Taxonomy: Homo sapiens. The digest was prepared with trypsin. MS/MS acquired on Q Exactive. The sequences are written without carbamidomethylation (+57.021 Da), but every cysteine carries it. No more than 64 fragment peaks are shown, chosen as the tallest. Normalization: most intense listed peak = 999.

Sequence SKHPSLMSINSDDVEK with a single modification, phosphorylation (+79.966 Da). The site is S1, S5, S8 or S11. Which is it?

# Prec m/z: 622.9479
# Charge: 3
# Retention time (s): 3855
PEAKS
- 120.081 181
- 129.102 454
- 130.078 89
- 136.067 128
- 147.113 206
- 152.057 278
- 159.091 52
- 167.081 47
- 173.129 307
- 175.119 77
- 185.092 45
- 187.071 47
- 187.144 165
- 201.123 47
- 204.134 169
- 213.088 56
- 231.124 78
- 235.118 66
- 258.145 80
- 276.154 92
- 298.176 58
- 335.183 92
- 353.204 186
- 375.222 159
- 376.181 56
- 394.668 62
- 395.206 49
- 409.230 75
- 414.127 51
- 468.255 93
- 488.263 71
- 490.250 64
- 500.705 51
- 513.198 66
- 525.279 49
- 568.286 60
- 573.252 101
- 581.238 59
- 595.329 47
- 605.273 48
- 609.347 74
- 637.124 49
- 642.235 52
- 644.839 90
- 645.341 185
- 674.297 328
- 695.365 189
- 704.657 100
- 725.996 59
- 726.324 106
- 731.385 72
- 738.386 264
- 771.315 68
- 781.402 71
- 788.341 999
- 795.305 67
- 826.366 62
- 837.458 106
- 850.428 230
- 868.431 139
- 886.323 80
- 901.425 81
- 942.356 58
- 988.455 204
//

b8 at 868.431 and y7 at 886.323 can be matched with the modification on S11, but not with it on S8. The assignment to S11 agrees with b7 at 781.402, b8 at 868.431 and y7 at 886.323, while the assignment to S5 does not. When tested against b7 at 781.402, b8 at 868.431 and y7 at 886.323, the placement at S11 holds and the placement at S1 does not. Site assignment: S11 (SKHPSLMSINS(ph)DDVEK).

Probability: 99%
Matched peaks:
* 129.10 = y1-H2O
* 147.11 = y1
* 258.15 = y2-H2O
* 276.15 = y2
* 298.18 = int. PSL
* 335.18 = b3-H2O
* 375.22 = y3
* 394.67 = y7-H3PO4^2
* 490.25 = y4
* 605.27 = y5
* 674.30 = y6-H3PO4
* 781.40 = b7
* 788.34 = y7-H3PO4
* 826.37 = y14^2
* 850.43 = b8-H2O
* 868.43 = b8
* 886.32 = y7
* 901.43 = y8-H3PO4
* 988.46 = y9-H3PO4